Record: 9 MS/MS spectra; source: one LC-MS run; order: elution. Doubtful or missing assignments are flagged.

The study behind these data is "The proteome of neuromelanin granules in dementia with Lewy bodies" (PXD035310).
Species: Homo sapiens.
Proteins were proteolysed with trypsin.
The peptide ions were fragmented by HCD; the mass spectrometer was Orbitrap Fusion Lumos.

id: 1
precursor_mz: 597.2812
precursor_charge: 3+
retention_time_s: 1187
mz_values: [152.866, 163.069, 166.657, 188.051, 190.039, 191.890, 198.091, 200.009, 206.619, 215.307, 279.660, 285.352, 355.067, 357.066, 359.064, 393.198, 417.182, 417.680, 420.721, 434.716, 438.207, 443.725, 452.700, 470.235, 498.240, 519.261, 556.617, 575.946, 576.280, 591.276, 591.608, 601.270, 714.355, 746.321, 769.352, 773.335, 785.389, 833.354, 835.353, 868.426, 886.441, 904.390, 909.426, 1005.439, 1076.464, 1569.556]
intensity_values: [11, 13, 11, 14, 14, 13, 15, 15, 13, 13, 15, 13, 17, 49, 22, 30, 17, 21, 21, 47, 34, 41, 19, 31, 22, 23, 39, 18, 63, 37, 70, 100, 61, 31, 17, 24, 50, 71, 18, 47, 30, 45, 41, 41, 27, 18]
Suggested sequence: HGSK[+27.9949]YLATASTM[+15.9949]DHAR
Assignment confidence: 0.75
Runners-up: [+27.9949]-HGSKYLATASTM[+15.9949]DHAR 0.10
The site of the modification is ambiguous.
Peak labels, assuming the first: 393.198 (b7++) | 417.182 (y7++) | 434.716 (b8-H2O++) | 438.207 (b4+) | 443.725 (b8++) | 452.700 (y8++) | 470.235 (b9-H2O++) | 498.240 (y4+) | 575.946 (precursor-CH4SO+++) | 591.276 (precursor-H2O+++) | 591.608 (precursor-NH3+++) | 601.270 (b5+) | 714.355 (b6+) | 746.321 (y6+) | 769.352 (y7-CH4SO+) | 785.389 (b7+) | 833.354 (y7+) | 868.426 (b8-H2O+) | 886.441 (b8+) | 904.390 (y8+) | 1005.439 (y9+) | 1076.464 (y10+)

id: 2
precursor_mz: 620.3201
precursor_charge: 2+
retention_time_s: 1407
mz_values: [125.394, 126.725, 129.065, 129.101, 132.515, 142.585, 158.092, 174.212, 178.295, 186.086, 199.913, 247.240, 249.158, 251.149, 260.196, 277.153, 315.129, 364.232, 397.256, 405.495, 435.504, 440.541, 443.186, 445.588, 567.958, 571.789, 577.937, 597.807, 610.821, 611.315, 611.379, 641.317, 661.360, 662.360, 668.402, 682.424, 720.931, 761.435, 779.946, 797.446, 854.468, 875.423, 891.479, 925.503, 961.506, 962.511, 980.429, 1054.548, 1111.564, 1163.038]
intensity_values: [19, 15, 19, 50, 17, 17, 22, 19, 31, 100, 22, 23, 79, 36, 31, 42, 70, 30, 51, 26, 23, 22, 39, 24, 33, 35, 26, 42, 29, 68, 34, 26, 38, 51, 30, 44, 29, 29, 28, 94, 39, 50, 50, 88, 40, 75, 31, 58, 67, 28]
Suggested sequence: [+57.0215]-AGEQDATIHLK
Assignment confidence: 0.90
Peak labels: 129.065 (b1+) | 129.101 (y1-H2O+) | 158.092 (a2+) | 186.086 (b2+) | 251.149 (int(IH)) | 260.196 (y2+) | 315.129 (b3+) | 364.232 (int(IHL)) | 397.256 (y3+) | 443.186 (b4+) | 611.315 (precursor-H2O++) | 611.379 (y5+) | 682.424 (y6+) | 797.446 (y7+) | 925.503 (y8+) | 980.429 (b9+) | 1054.548 (y9+) | 1111.564 (y10+)

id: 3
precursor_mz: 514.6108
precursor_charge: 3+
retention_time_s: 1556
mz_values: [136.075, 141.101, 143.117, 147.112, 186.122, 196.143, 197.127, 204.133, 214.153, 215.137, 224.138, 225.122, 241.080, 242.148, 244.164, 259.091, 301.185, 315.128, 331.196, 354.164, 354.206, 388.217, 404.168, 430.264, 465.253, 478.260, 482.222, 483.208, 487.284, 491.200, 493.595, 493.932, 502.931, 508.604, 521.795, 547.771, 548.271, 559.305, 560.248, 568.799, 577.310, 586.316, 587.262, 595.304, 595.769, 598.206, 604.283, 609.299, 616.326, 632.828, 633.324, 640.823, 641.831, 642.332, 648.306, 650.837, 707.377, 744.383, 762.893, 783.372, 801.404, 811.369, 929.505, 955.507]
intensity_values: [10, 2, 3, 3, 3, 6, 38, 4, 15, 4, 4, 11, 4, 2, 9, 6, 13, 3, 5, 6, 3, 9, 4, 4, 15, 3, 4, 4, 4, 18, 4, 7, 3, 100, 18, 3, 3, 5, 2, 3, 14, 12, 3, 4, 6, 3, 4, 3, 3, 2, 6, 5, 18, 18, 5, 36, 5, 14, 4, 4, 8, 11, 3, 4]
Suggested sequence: QIEELKGQEVSPK[+57.0215]
Assignment confidence: 0.65
Peak labels: 186.122 (y1-H2O+) | 204.133 (y1+) | 214.153 (a2+) | 224.138 (b2-H2O+) | 225.122 (b2-NH3+) | 241.080 (int(EE-H2O)) | 242.148 (b2+) | 259.091 (int(EE)) | 301.185 (y2+) | 315.128 (int(GQE)) | 354.164 (b3-NH3+) | 388.217 (y3+) | 465.253 (y8++) | 482.222 (b4-H2O+) | 483.208 (b4-NH3+) | 487.284 (y4+) | 508.604 (precursor-H2O+++) | 521.795 (y9++) | 568.799 (b10-H2O++) | 577.310 (y10-H2O++) | 586.316 (y10++) | 595.304 (b5-H2O+) | 616.326 (y5+) | 641.831 (y11-H2O++) | 642.332 (y11-H2O++ isotope) | 650.837 (y11++) | 707.377 (y12++) | 744.383 (y6+) | 801.404 (y7+) | 929.505 (y8+)

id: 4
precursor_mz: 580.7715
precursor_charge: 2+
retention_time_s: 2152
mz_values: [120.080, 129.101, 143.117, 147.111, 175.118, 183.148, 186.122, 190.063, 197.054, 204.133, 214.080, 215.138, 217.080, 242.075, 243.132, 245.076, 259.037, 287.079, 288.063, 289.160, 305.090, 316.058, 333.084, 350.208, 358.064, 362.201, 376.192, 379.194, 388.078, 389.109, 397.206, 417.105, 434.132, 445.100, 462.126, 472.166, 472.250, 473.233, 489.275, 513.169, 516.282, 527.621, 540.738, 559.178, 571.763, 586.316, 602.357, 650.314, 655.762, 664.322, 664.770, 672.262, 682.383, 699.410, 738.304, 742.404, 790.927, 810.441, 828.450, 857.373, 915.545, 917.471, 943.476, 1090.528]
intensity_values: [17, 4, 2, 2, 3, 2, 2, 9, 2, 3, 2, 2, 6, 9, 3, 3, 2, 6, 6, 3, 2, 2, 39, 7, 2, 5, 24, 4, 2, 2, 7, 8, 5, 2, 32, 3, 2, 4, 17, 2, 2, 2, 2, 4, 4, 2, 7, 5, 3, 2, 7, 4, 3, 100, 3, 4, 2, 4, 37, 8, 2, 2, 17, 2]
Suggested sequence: [+57.0215]-C[+57.0215]DEPILSNR
Assignment confidence: 0.90
Peak labels: 175.118 (y1+) | 190.063 (a1+) | 217.080 (int(DE-CO)) | 245.076 (int(DE)) | 289.160 (y2+) | 305.090 (a2+) | 333.084 (b2+) | 350.208 (y6++) | 376.192 (y3+) | 434.132 (a3+) | 462.126 (b3+) | 489.275 (y4+) | 559.178 (b4+) | 571.763 (precursor-H2O++) | 602.357 (y5+) | 672.262 (b5+) | 682.383 (y6-NH3+) | 699.410 (y6+) | 810.441 (y7-H2O+) | 828.450 (y7+) | 943.476 (y8+)

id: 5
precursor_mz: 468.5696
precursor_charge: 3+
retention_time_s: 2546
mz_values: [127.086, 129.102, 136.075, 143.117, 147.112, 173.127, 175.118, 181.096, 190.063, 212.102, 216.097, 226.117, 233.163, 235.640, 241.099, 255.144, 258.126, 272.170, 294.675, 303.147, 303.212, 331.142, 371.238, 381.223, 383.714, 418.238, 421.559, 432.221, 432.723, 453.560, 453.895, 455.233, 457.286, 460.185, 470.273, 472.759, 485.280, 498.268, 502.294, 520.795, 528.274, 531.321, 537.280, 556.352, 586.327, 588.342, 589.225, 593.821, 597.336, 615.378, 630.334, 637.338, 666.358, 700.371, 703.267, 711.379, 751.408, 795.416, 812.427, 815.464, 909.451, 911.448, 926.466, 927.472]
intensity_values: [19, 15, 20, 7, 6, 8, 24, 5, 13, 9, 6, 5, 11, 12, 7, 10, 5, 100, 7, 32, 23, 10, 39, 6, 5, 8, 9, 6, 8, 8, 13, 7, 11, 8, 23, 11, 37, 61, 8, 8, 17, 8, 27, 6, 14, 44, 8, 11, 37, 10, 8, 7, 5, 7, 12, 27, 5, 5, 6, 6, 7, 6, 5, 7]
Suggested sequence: [+57.0215]-C[+57.0215]LEENLGIDKR
Assignment confidence: 0.90
Peak labels: 175.118 (y1+) | 190.063 (a1+) | 294.675 (y5++) | 303.147 (a2+) | 303.212 (y2+) | 331.142 (b2+) | 418.238 (y3+) | 460.185 (b3+) | 472.759 (y8++) | 528.274 (y9-H2O++) | 531.321 (y4+) | 537.280 (y9++) | 588.342 (y5+) | 589.225 (b4+) | 593.821 (y10++) | 703.267 (b5+) | 815.464 (y7+)

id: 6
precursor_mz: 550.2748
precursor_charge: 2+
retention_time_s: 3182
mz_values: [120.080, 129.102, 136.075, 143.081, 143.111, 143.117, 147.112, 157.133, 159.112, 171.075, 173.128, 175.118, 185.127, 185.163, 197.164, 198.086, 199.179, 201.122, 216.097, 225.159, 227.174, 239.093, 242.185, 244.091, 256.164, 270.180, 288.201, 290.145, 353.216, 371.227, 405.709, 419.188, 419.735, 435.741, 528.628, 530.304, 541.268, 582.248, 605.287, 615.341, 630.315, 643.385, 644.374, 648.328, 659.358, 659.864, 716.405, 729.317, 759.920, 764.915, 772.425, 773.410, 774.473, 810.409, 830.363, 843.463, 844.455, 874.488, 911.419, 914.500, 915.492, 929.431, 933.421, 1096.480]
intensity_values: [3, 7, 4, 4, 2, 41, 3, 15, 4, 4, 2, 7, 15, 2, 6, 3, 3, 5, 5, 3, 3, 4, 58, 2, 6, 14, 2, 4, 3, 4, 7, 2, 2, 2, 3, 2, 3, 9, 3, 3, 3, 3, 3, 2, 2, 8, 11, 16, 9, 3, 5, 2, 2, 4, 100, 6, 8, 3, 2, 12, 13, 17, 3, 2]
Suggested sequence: [+57.0215]-LVTFYEDR
Assignment confidence: 0.85
Peak labels: 120.080 (immonium F) | 136.075 (immonium Y) | 143.117 (a1+) | 173.128 (int(VT-CO)) | 175.118 (y1+) | 201.122 (int(VT)) | 242.185 (a2+) | 270.180 (b2+) | 290.145 (y2+) | 353.216 (b3-H2O+) | 371.227 (b3+) | 419.188 (y3+) | 541.268 (precursor-H2O++) | 582.248 (y4+) | 729.317 (y5+) | 830.363 (y6+) | 911.419 (y7-H2O+) | 929.431 (y7+)

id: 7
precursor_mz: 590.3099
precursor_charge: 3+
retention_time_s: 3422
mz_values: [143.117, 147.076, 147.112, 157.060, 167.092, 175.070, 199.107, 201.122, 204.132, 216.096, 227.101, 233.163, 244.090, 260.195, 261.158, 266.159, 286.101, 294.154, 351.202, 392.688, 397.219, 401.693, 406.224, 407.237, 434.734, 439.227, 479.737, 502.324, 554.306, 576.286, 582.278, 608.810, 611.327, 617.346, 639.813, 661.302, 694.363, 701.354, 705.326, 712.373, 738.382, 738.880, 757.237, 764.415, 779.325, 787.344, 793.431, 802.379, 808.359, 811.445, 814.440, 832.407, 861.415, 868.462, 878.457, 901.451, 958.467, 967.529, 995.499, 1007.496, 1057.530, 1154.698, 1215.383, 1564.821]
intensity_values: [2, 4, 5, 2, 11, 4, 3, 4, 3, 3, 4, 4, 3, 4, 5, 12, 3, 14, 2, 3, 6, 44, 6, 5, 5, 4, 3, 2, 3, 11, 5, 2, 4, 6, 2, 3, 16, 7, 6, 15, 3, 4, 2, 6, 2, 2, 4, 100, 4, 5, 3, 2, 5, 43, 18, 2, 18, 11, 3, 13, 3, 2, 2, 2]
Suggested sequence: H[+57.0215]VLFGTVGVPEHTYR
Assignment confidence: 0.40
Runners-up: [+57.0215]-HVLFGTVGVPEHTYR 0.30
The site of the modification is ambiguous.
Peak labels, assuming the first: 167.092 (a1+) | 199.107 (int(PE-CO)) | 201.122 (int(TV)) | 227.101 (int(PE)) | 233.163 (int(LF-CO)) | 261.158 (int(LF)) | 266.159 (a2+) | 294.154 (b2+) | 392.688 (y6-H2O++) | 397.219 (b7-H2O++) | 401.693 (y6++) | 406.224 (b7++) | 407.237 (b3+) | 434.734 (b8++) | 439.227 (y3+) | 479.737 (y8++) | 554.306 (b4+) | 576.286 (y4+) | 611.327 (b5+) | 694.363 (b6-H2O+) | 705.326 (y5+) | 712.373 (b6+) | 738.382 (y13++) | 738.880 (y13++ isotope) | 793.431 (b7-H2O+) | 802.379 (y6+) | 811.445 (b7+) | 868.462 (b8+) | 901.451 (y7+) | 958.467 (y8+) | 967.529 (b9+) | 1057.530 (y9+)

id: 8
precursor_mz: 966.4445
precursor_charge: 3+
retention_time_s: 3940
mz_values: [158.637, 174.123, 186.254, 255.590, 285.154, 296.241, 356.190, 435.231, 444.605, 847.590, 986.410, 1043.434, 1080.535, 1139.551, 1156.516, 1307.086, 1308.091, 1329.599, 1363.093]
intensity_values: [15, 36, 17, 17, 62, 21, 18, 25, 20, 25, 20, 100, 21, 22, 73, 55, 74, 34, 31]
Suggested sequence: [+57.0215]-VQAENDFGKGPEPESVIGYSGEDYPR
Assignment confidence: 0.30
Peak labels: 285.154 (b2+) | 356.190 (b3+) | 435.231 (y3+) | 986.410 (y8+) | 1043.434 (y9+) | 1156.516 (y10+) | 1307.086 (y24++) | 1329.599 (b12+)

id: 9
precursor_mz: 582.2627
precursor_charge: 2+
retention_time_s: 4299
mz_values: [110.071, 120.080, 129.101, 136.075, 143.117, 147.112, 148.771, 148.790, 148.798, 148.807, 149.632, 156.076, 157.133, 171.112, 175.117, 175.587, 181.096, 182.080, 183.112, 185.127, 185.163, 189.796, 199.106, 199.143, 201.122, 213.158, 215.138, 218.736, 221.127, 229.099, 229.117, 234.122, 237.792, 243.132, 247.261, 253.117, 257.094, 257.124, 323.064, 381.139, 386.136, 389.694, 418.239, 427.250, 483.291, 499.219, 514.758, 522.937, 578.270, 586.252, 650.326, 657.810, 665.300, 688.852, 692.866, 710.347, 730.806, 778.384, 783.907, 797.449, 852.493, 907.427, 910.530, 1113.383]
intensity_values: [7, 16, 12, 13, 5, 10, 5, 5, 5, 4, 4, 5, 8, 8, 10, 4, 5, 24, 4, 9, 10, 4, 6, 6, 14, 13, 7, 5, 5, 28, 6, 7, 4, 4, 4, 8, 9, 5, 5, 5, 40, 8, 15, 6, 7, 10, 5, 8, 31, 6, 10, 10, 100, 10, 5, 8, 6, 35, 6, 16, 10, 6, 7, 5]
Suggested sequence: C[+39.9949]IELSC[+57.0215]GSVR
Assignment confidence: 0.75
Peak labels: 175.117 (y1+) | 183.112 (int(LS-H2O)) | 201.122 (int(LS)) | 215.138 (int(IE-CO)) | 229.099 (a2+) | 243.132 (int(IE)) | 257.094 (b2+) | 386.136 (b3+) | 389.694 (y7++) | 418.239 (y4+) | 499.219 (b4+) | 578.270 (y5+) | 586.252 (b5+) | 665.300 (y6+) | 778.384 (y7+) | 907.427 (y8+)